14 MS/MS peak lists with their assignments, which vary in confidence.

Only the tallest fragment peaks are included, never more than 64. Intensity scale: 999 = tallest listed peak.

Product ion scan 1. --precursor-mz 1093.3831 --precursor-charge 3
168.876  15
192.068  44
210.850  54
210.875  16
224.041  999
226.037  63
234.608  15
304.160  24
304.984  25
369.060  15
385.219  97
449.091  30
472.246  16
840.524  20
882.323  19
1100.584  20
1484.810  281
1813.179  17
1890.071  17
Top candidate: unknown
Neutral mass: 3277.127 Da

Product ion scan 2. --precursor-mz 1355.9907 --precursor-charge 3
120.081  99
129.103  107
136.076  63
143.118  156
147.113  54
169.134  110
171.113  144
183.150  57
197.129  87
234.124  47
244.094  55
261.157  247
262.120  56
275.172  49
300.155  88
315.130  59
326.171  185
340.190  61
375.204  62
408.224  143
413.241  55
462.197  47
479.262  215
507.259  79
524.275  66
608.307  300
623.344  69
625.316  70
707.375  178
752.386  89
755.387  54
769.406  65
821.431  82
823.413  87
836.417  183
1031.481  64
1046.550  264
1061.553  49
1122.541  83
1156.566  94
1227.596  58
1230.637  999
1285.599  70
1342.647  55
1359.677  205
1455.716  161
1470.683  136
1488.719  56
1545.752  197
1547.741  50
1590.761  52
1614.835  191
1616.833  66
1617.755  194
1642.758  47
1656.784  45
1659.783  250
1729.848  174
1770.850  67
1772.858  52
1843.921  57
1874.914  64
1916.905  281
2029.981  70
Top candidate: GLEPVEPREDYGIAENFLYTLNGEEPSPIEVEAFNK - almost certain, 99%
Modified residues: none | Elemental formula: C183H273N43O62 | Calculated monoisotopic mass: 4064.9531 Da | Intensity explained: 77% | Neutral mass: 4064.950 Da | Stretches of unproven order: G1-L2, P4-E6, P7-D10, A14-F17, Y19-T20, P26-S27, P28-I29
Peaks accounted for: 1230.637 [y11], 608.307 [y5], 1916.905 [b17], 1046.550 [y9], 1659.783 [y15], 261.157 [y2], 479.262 [y4], 1359.677 [y12], 1545.752 [y14], 326.171 [int EPV], 836.417 [y7], 707.375 [y6], 1729.848 [b31^2+], 1455.716 [b13], 143.118 [a2], 171.113 [b2], 408.224 [y3], 169.134 [int PV-CO], 129.103 [y1-H2O], 120.081 [immonium F], 300.155 [b3], 197.129 [int PV], 1122.541 [b10], 2029.981 [b18], 1285.599 [b11], 625.316 [b6], 623.344 [int PSPIEV], 524.275 [int PSPIE], 1874.914 [y33-H2O^2+], 136.076 [immonium Y], 375.204 [int NFL], 340.190 [int LEP], 315.130 [int AEN], 262.120 [int NF], 1488.719 [y13], 1342.647 [b12], 244.094 [int EN], 147.113 [y1], 1772.858 [y16], 462.197 [int AENF], 1642.758 [y15-NH3], 234.124 [int NF-CO]

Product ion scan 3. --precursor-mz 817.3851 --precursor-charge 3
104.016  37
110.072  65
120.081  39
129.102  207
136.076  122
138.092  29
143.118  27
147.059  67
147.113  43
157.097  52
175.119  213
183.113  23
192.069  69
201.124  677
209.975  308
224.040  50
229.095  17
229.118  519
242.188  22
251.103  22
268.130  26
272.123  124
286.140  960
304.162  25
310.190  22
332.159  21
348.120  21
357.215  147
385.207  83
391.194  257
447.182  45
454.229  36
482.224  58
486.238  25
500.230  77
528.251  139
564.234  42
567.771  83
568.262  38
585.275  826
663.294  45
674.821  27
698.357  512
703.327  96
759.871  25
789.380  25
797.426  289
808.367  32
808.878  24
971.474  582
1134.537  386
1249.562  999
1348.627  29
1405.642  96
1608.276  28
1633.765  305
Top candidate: no peptide assigned
Neutral mass: 2449.133 Da

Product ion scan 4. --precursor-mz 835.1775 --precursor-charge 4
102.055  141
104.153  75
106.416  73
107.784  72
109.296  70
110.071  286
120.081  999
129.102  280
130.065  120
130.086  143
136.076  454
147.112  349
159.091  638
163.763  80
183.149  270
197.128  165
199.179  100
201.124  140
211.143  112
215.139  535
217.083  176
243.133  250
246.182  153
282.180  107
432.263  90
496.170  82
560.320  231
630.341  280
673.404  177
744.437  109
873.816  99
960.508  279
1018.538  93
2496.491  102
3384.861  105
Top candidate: TLETIHYYFKLPFVHEVDTFQAPEWVK - about even, 60%
Neutral mass: 3336.681 Da
Peaks accounted for: 120.081 [immonium F], 159.091 [immonium W], 215.139 [b2], 136.076 [immonium Y], 147.112 [y1], 110.071 [immonium H], 129.102 [y1-H2O], 183.149 [int LP-CO], 243.133 [int LE], 217.083 [int DT], 197.128 [b2-H2O], 246.182 [y2], 130.086 [y1-NH3], 102.055 [immonium E], 211.143 [int LP], 432.263 [y3]

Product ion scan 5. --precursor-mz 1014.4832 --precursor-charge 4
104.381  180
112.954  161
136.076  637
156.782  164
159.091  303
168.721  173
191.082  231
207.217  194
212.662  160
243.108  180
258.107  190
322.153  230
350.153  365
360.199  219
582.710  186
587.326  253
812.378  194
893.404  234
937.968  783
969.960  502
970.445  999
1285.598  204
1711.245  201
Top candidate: YWNQYPHQTLTASGEAVGLPEGQM(ox)GNSEVGHLNIGAGR - about even, 50% or YWNKYPHQTLTASGEAVGLPEGQM(ox)GNSEVGHLNIGAGR - less likely, 5%
More than one sequence is compatible with the scan.
Neutral mass: 4053.904 Da
Peaks accounted for (first sequence): 136.076 [immonium Y], 969.960 [y19^2+], 350.153 [b2], 159.091 [immonium W], 587.326 [y6], 322.153 [a2], 360.199 [y4], 258.107 [int GEA]

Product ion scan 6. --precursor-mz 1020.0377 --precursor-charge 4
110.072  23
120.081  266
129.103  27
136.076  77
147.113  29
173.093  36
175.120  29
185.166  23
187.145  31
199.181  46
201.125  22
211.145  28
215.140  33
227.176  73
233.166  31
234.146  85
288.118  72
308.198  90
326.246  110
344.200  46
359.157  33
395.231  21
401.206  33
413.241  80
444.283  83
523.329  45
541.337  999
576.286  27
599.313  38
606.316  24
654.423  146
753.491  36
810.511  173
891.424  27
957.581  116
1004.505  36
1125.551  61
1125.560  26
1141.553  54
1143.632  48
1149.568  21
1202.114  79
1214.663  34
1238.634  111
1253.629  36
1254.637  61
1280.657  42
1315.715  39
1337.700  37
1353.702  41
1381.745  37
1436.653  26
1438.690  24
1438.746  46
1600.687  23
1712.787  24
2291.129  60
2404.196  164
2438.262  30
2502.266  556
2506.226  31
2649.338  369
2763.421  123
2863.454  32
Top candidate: AAYPIHMINNIVTPSM(ox)AGHPSAIVFLTADAFGVLPPISK - about even, 45% or AAYPIHM(ox)INNIVTPSMAGHPSAIVFLTADAFGVLPPISK - about even, 45%
Localization is not certain.
Neutral mass: 4076.122 Da
Peaks accounted for (first sequence): 541.337 [y5], 2502.266 [b24], 2649.338 [b25], 120.081 [immonium F], 810.511 [y8], 654.423 [y6], 957.581 [y9], 1238.634 [b11], 308.198 [int LPP], 234.146 [y2], 444.283 [y4], 1202.114 [b23^2+], 136.076 [immonium Y], 288.118 [int TAD], 1125.551 [b10], 1143.632 [y11], 1438.746 [b13], 523.329 [y5-H2O], 1315.715 [y13], 1337.700 [b12], 173.093 [int TA], 753.491 [y7], 1214.663 [y12], 401.206 [int LTAD], 215.140 [int LT], 359.157 [int TADA], 2863.454 [b27], 187.145 [int LT-CO], 2438.262 [y24-NH3], 147.113 [y1], 211.145 [int PI], 129.103 [y1-H2O], 110.072 [immonium H], 201.125 [int VT], 395.231 [int PPIS]

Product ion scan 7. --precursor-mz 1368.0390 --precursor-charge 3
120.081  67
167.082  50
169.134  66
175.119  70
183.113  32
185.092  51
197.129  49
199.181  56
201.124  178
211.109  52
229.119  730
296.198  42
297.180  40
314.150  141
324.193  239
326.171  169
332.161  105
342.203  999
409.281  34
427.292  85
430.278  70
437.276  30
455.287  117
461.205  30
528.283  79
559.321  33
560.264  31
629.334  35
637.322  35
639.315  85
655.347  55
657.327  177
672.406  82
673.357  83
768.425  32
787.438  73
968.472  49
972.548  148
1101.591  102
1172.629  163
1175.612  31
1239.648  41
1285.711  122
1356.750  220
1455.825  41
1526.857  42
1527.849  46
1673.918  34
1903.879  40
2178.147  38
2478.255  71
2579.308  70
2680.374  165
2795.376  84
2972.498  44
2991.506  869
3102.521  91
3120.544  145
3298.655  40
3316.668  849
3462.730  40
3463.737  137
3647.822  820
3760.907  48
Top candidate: EVLIPSFPVEPVDTTGAGDTFNAAFAVALAEGKDIEAALR - almost certain, 99%
Modified residues: none | Elemental formula: C185H289N45O60 | Calculated monoisotopic mass: 4101.0946 Da | Intensity explained: 92% | Neutral mass: 4101.095 Da | Stretches of unproven order: E1-V2, P5-S6, P8-V9, P11-V12, G16-A17, G18-D19, T20-A24, G32-K33, A37-L39
Peaks accounted for: 342.203 [b3], 2991.506 [y30], 3316.668 [y33], 3647.822 [y36], 229.119 [b2], 324.193 [b3-H2O], 1356.750 [y13], 201.124 [a2], 657.327 [int PSFPVE], 326.171 [int PVE], 2680.374 [y27], 1172.629 [y11], 972.548 [y9], 3120.544 [y31], 314.150 [int PSF-H2O], 3463.737 [y34], 1285.711 [y12], 455.287 [b4], 332.161 [int PSF], 1101.591 [y10], 3102.521 [y31-H2O], 427.292 [a4], 2795.376 [y28], 672.406 [y6], 528.283 [int PSFPV], 787.438 [y7], 2478.255 [y25], 2579.308 [y26], 175.119 [y1], 430.278 [y4], 120.081 [immonium F], 169.134 [int PV-CO], 211.109 [b2-H2O], 185.092 [int PS], 167.082 [int PS-H2O], 197.129 [int PV], 3760.907 [y37], 1527.849 [y15 13C], 1526.857 [y15], 1455.825 [y14], 3298.655 [b33-NH3], 2178.147 [y21], 637.322 [int PVEPVD], 1673.918 [y16], 559.321 [y5], 768.425 [b7-H2O], 1175.612 [y23^2+], 437.276 [b4-H2O]

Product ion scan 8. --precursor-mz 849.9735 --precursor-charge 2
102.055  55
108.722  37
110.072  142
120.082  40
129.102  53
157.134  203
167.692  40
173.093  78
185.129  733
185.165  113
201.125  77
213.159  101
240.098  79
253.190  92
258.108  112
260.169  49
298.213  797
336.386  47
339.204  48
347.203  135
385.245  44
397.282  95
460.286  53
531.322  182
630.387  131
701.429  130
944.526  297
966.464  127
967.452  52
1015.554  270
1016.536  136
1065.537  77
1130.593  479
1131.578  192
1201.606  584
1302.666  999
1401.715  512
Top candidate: LSVQNEDVAIVGISVR - about even, 60%
Neutral mass: 1697.932 Da
Peaks accounted for: 531.322 [y5], 630.387 [y6], 201.125 [b2], 102.055 [immonium E]

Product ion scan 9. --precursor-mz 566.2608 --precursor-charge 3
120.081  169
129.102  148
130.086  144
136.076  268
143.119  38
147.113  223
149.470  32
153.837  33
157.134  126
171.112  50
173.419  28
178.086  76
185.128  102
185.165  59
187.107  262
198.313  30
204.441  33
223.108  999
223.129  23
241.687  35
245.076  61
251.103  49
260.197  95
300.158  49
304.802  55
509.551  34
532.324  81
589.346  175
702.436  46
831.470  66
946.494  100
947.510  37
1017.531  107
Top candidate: unassigned
Neutral mass: 1695.761 Da

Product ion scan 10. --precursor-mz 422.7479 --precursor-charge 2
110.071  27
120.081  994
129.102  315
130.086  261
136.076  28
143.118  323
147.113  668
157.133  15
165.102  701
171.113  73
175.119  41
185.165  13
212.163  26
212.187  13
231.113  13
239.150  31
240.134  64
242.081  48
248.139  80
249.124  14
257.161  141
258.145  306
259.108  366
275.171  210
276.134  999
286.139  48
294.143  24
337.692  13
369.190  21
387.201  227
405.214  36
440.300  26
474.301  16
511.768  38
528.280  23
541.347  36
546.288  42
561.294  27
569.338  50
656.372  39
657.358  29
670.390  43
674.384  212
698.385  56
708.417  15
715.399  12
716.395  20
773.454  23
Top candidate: AVLREEK - highly likely, 95%
Modified residues: none | Elemental formula: C36H65N11O12 | Calculated monoisotopic mass: 843.4814 Da | Intensity explained: 37% | Neutral mass: 843.481 Da | Stretches of unproven order: none
Peaks accounted for: 147.113 [y1], 143.118 [a2], 129.102 [y1-H2O], 258.145 [y2-H2O], 130.086 [y1-NH3], 674.384 [y5], 171.113 [b2], 698.385 [b6], 569.338 [b5], 670.390 [a6], 656.372 [y5-H2O], 541.347 [a5], 657.358 [y5-NH3], 561.294 [y4], 440.300 [b4], 773.454 [y6], 528.280 [int LREE], 337.692 [y5^2+]

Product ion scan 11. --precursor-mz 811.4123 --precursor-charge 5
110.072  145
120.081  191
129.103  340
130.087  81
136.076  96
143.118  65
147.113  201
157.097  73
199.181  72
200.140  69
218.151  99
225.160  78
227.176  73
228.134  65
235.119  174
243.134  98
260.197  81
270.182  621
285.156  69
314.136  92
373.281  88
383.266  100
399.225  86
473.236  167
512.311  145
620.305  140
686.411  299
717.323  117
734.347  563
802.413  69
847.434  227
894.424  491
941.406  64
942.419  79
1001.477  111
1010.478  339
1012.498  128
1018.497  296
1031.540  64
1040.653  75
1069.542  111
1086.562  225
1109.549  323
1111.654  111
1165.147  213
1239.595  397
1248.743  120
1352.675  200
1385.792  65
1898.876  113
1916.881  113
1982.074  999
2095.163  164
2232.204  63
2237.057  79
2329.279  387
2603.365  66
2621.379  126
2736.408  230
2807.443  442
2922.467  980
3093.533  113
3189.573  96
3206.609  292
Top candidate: SGKAEFNLNGLDADEYPHLPQIEEHHAIQIPTDLLK - almost certain, 99%
Modified residues: none | Elemental formula: C181H278N48O58 | Calculated monoisotopic mass: 4052.0280 Da | Intensity explained: 68% | Neutral mass: 4052.025 Da | Stretches of unproven order: S1-E5, E15-Y16, P20-E24, H26-I30, P31-D33
Peaks accounted for: 1982.074 [y17], 2922.467 [y25], 734.347 [b7], 2807.443 [y24], 2329.279 [y20], 129.103 [y1-H2O], 686.411 [y6], 1018.497 [b10], 3206.609 [y28], 2736.408 [y23], 847.434 [b8], 1165.147 [y20^2+], 147.113 [y1], 120.081 [immonium F], 235.119 [int PH], 473.236 [b5], 2095.163 [y18], 512.311 [y9-NH3^2+], 110.072 [immonium H], 620.305 [b6], 2621.379 [y22], 1248.743 [y11], 717.323 [b7-NH3], 1069.542 [y28^3+], 1001.477 [b10-NH3], 243.134 [int IE], 136.076 [immonium Y], 3189.573 [y28-NH3], 314.136 [int PTD], 373.281 [y3], 260.197 [y2], 130.087 [y1-NH3], 227.176 [int LL], 199.181 [int LL-CO], 200.140 [int KA], 285.156 [int LNG], 2603.365 [y22-H2O], 1385.792 [y12], 228.134 [int NL], 1031.540 [y27^3+], 2232.204 [y19]

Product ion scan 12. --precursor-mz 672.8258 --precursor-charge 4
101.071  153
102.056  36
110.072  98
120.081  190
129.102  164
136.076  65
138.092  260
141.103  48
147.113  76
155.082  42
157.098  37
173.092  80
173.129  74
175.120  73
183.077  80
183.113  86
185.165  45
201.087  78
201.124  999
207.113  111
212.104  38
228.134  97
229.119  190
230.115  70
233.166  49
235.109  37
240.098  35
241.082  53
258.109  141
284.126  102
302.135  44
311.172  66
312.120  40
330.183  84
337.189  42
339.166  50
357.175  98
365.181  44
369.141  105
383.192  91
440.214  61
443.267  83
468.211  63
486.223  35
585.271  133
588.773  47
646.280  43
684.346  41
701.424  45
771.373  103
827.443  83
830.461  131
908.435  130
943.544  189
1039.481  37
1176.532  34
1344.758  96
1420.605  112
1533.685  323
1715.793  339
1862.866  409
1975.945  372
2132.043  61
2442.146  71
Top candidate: unknown
Neutral mass: 2687.274 Da

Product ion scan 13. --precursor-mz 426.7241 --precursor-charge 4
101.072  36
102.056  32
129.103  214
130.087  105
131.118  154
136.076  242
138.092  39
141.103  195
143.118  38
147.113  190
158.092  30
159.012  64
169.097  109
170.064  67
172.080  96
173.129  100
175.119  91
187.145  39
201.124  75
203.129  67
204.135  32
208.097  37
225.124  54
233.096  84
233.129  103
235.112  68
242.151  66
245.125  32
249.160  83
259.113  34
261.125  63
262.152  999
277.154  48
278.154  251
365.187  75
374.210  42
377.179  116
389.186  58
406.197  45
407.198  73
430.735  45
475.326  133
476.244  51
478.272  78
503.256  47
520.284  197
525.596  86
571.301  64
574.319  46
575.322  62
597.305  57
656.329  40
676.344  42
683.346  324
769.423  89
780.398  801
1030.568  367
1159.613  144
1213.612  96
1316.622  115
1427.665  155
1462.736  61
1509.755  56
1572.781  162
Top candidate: LSM(ox)PFTLSKEM(ox)LFK - less likely, 35%
Neutral mass: 1702.867 Da
Peaks accounted for: 683.346 [y5], 129.103 [y1-H2O], 147.113 [y1], 1572.781 [y13-H2O], 130.087 [y1-NH3], 173.129 [a2], 201.124 [b2], 277.154 [y2-NH3], 102.056 [immonium E], 204.135 [y3^2+]

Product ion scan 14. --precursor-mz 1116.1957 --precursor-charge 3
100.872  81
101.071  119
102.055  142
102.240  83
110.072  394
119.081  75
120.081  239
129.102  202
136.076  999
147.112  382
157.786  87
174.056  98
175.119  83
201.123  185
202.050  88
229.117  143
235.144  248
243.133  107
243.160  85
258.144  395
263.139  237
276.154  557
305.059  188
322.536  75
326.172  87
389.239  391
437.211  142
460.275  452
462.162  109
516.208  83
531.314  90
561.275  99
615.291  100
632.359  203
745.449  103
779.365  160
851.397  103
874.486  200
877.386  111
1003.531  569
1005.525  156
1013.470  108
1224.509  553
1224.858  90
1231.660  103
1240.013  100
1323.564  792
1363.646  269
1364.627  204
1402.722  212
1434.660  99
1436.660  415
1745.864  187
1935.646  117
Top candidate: unassigned
Neutral mass: 3345.565 Da

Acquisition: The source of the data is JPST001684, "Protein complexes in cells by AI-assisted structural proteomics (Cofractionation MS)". The sample under study is from Bacillus subtilis subsp. subtilis str. 168. Protease: trypsin. MS used: Q Exactive.